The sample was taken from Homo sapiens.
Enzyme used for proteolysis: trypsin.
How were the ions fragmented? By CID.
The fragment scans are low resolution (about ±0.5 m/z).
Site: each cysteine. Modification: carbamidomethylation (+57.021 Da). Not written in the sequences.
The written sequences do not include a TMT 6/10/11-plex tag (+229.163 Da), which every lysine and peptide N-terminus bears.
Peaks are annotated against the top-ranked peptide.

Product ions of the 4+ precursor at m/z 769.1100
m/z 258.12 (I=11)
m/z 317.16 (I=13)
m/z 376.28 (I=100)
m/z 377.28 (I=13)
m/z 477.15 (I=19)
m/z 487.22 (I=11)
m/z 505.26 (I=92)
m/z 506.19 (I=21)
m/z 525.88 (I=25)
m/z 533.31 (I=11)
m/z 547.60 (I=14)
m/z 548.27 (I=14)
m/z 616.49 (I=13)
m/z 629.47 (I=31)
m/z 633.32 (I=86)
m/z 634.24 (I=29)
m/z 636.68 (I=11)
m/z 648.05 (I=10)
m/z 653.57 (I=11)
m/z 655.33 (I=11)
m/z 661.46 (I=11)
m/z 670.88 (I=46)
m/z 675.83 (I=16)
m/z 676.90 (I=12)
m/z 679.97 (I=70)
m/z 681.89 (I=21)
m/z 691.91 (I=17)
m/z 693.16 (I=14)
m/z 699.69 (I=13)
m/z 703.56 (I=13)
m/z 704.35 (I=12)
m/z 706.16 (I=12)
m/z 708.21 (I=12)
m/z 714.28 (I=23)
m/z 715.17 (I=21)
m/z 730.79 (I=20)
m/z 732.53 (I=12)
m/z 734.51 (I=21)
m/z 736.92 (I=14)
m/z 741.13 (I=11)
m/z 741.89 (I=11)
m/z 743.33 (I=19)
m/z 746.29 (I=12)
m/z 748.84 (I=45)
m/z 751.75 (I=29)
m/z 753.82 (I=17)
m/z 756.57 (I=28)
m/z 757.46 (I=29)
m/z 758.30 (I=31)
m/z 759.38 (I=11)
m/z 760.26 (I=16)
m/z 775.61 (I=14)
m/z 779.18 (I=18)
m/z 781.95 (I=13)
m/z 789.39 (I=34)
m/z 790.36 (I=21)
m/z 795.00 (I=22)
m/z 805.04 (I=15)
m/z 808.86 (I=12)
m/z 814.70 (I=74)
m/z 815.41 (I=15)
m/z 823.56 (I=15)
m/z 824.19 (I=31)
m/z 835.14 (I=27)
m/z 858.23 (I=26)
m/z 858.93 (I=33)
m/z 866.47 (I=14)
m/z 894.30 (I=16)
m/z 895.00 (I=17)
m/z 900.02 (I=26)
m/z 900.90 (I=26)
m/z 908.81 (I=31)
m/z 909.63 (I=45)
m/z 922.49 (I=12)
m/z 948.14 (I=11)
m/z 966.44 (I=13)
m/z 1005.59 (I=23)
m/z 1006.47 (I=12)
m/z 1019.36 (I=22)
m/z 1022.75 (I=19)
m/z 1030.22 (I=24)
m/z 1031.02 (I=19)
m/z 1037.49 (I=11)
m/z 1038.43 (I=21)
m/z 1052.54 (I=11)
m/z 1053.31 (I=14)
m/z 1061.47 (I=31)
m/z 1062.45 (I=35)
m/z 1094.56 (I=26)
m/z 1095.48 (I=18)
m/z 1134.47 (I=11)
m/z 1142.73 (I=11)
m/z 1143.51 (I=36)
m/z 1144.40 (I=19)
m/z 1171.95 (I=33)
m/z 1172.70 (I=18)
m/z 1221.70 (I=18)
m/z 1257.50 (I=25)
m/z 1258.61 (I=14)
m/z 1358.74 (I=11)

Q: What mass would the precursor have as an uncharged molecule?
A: 3072.411 Da = 4 × (m/z − 1.00728).

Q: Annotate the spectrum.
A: 317.16 (y3(2+)), 376.28 (y1), 377.28 (y1 M+1), 487.22 (y2-H2O), 505.26 (y2), 506.19 (y2 M+1), 533.31 (y7(2+)), 633.32 (y3), 634.24 (y3 M+1), 670.88 (y9(2+)), 732.53 (y4), 779.18 (b4), 789.39 (y5), 790.36 (y5 M+1), 814.70 (b11-H2O(2+)), 824.19 (b11(2+)), 858.93 (y12(2+)), 908.81 (y13(2+)), 922.49 (b13-H2O(2+)), 1019.36 (b6-H2O or y15(2+)), 1061.47 (b15(2+)), 1171.95 (b17(2+)), 1257.50 (b8), 1258.61 (b8 M+1)

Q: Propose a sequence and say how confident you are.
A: CEEMEEGYTQCSQFLYGVQEK (confidence 99%)

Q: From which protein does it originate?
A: Apoptosis-stimulating of p53 protein 2 (TP53BP2, Q13625), residues 1033 to 1053.

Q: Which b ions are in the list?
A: b4, b8, b11, b15 and b17.

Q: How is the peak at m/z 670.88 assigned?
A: m/z 670.88 is identified as y9(2+), representing the last 9 residues (QFLYGVQEK), charge 2+.

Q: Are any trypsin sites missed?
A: There are none.